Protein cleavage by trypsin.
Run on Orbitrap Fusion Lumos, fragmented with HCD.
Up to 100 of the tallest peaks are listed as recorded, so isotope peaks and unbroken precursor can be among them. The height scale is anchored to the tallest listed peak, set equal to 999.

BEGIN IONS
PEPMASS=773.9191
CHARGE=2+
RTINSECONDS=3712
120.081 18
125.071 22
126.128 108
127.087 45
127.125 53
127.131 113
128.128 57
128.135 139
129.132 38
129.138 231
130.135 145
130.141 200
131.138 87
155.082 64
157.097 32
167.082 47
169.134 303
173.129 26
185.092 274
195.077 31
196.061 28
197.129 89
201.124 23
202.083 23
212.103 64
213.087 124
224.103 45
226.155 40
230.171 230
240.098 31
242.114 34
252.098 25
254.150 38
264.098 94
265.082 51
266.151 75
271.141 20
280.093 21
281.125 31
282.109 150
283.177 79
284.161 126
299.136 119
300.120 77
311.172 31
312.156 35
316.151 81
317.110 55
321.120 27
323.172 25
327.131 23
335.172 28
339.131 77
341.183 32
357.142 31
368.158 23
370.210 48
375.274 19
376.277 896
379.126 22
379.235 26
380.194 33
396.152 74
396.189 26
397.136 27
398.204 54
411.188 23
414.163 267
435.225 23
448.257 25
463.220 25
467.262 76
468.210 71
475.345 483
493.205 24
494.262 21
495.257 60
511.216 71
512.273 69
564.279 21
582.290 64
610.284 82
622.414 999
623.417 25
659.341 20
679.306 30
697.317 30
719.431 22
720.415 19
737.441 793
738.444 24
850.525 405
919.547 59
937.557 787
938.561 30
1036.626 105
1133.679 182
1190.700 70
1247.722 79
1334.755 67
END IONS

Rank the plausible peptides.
{"DPSGGPVSLDFVK[TMT6plex]": "very high"}

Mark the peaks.
- Imm-F, 120.081
- reporter ion, 126.128
- int(GP-CO), 127.087
- reporter ion, 127.125
- reporter ion, 127.131
- reporter ion, 128.128
- reporter ion, 128.135
- reporter ion, 129.132
- reporter ion, 129.138
- reporter ion, 130.135
- reporter ion, 130.141
- reporter ion, 131.138
- int(GP), 155.082
- int(PV-CO), 169.134
- int(SL-CO), 173.129
- a2, 185.092
- b2-H2O, 195.077
- int(PV), 197.129
- int(SL), 201.124
- int(SGG), 202.083
- int(GGP), 212.103
- b2, 213.087
- int(PSG-H2O), 224.103
- whole tag, 230.171
- int(PSG), 242.114
- int(GPV), 254.150
- int(PVS-H2O), 266.151
- b3-H2O, 282.109
- int(PVS), 284.161
- int(PSGG), 299.136
- b3, 300.120
- int(GGPV), 311.172
- int(SLD), 316.151
- b4-H2O, 339.131
- int(GPVS), 341.183
- b4, 357.142
- y1, 376.277
- b5-H2O, 396.152
- int(PSGGP), 396.189
- b5, 414.163
- int(SLDF), 463.220
- y2, 475.345
- b6-H2O, 493.205
- int(PSGGPV), 495.257
- b6, 511.216
- int(PVSLD), 512.273
- a7, 582.290
- b7, 610.284
- y3, 622.414
- y3 iso1, 623.417
- int(PVSLDF), 659.341
- b8-H2O, 679.306
- b8, 697.317
- y4-H2O, 719.431
- y4-NH3, 720.415
- y4, 737.441
- y4 iso1, 738.444
- y5, 850.525
- y6-H2O, 919.547
- y6, 937.557
- y6 iso1, 938.561
- y7, 1036.626
- y8, 1133.679
- y9, 1190.700
- y10, 1247.722
- y11, 1334.755

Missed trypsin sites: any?
None present.

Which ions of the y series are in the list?
y1, y2, y3, y4, y5, y6, y7, y8, y9, y10 and y11.

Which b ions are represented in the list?
b2, b3, b4, b5, b6, b7 and b8.

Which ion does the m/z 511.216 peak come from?
It is b6 at m/z 511.216: the first 6 residues (DPSGGP), charge 1+.